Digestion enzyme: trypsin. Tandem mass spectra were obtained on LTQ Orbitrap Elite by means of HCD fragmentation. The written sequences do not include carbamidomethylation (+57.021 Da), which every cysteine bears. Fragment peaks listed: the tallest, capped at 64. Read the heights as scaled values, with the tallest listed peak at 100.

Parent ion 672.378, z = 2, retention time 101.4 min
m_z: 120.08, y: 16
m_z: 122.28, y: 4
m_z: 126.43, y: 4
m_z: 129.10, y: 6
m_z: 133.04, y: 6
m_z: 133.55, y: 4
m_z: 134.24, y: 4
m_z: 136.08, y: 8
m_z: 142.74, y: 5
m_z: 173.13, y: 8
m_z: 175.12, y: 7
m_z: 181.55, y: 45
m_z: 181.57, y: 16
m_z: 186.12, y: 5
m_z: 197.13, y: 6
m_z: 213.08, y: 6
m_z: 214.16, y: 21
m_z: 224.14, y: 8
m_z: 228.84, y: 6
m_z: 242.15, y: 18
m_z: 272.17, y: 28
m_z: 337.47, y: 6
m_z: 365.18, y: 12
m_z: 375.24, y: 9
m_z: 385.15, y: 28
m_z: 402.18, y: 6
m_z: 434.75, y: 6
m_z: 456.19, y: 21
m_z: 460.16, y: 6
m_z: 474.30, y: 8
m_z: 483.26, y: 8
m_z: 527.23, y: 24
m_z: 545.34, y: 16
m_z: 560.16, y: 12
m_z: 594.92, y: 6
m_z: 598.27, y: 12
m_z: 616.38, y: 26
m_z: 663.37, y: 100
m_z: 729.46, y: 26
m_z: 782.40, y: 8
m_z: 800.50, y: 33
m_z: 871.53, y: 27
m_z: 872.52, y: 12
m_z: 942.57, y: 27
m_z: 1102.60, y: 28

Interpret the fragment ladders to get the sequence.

Precursor at m/z 672.378 and 2+, hence neutral mass 1342.741 Da.

For the y series, read from the C-terminus and start from water plus a proton (19.018):
y1 175.12: +156.10 = R
y3 375.24: +200.12 = a gap that could be L/I + S, or T + V
y4 474.30: +99.06 = V
y5 545.34: +71.04 = A
y6 616.38: +71.04 = A
y7 729.46: +113.08 = L/I
y8 800.50: +71.04 = A
y9 871.53: +71.03 = A
y10 942.57: +71.04 = A
y11 1102.60: +160.03 = C(+57.02)
Gap from the last y ion to MH+: 241.15 = a gap that could be L/I + Q

b series, N-terminal end first, starting from the mass of a proton (1.007):
b2 242.15: +241.14 = a gap that could be L/I + Q
b3 402.18: +160.03 = C(+57.02)

What the steps support is <gap 241.14>CAAALAAV<gap 200.12>R; they leave the rest open. Leu and Ile weigh the same, so both are written L.

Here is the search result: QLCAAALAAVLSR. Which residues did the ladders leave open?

QL weighs 241.143, for the gap of 241.14.
LS weighs 200.116, for the gap of 200.12.
Calculated mass 1342.739 Da; observed 1342.741 Da.

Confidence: firm
Peak labels: y1 175.12 | y3 375.24 | y4 474.30 | y5 545.34 | y6 616.38 | y7 729.46 | y8 800.50 | y9 871.53 | y10 942.57 | y11 1102.60 | b2 242.15 | b3 402.18 | b2-H2O 224.14 | b3-NH3 385.15 | b4-NH3 456.19 | b5-NH3 527.23 | a2 214.16 | prec-H2O^2+ 663.37 | Imm-C(cam) 133.04